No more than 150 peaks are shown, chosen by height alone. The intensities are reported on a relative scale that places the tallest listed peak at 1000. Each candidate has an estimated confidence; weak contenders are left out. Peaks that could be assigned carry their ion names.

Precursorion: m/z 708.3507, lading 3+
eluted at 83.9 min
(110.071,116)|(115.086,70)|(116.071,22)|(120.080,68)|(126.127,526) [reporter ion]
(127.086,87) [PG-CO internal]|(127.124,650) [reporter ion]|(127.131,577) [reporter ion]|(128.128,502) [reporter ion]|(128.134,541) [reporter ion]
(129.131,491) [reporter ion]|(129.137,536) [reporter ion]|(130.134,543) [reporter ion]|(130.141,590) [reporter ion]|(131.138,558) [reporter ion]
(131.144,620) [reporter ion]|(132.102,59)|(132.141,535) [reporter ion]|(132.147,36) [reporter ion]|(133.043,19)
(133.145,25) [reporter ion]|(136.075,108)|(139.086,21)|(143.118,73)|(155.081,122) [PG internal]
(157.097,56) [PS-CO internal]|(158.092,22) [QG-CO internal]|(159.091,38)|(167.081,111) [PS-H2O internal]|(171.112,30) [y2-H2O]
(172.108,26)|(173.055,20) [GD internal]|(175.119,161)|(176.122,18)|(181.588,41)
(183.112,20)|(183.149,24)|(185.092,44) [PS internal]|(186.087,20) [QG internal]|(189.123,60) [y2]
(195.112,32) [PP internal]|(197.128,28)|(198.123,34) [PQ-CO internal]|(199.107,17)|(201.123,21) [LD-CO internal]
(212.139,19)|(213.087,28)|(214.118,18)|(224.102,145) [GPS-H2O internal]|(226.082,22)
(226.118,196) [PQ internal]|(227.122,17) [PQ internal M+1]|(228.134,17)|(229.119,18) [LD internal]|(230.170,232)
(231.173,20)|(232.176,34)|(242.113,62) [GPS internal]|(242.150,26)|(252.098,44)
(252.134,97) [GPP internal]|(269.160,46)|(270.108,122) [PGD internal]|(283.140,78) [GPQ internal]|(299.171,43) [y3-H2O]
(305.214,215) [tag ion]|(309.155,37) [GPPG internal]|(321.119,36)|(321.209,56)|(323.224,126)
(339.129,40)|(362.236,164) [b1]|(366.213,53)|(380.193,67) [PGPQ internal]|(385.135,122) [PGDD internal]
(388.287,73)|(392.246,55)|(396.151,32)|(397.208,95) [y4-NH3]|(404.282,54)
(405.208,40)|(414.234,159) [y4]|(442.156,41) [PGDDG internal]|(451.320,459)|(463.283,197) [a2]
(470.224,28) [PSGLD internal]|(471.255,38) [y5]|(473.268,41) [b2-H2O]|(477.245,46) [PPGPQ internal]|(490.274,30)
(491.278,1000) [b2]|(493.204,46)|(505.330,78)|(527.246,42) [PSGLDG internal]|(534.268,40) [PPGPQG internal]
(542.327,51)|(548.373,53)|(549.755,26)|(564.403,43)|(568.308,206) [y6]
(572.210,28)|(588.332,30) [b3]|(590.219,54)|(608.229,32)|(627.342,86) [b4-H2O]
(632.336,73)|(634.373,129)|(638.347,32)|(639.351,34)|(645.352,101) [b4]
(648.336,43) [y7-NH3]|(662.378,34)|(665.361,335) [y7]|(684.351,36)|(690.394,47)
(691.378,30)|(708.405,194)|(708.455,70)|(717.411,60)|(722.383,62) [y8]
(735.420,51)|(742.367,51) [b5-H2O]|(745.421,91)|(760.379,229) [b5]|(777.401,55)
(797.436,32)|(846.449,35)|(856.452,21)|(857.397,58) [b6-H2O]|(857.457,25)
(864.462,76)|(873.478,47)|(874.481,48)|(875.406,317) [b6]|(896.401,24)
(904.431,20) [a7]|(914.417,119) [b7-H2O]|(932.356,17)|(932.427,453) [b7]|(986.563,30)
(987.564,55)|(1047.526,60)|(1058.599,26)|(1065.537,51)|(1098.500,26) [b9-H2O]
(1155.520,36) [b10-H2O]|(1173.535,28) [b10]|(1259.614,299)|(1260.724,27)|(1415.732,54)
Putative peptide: (tmtpro)-GEPGDDGPSGLDGPPGPQGL
Confidence: very likely
Alternative assignments: none in contention
Modifications: a TMTpro tag on the N-terminus
Molecular formula: C84[13C]7H140N22[15N]2O34
Calculated mass: 2122.0139 Da
Mass error: +7.7 ppm
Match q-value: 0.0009
Source protein: Collagen alpha-1(II) chain (Col2a1, P28481)
Location: 957-976
Protein's organism: Mus musculus
Precursor neutral mass: 2122.030 Da

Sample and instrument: Species sampled: Mus musculus. Experimental condition: material: chondrocytes; extract: total protein (unenriched); fraction: 06. Proteolysis was carried out with trypsin. The peptides were measured on Orbitrap Fusion Lumos.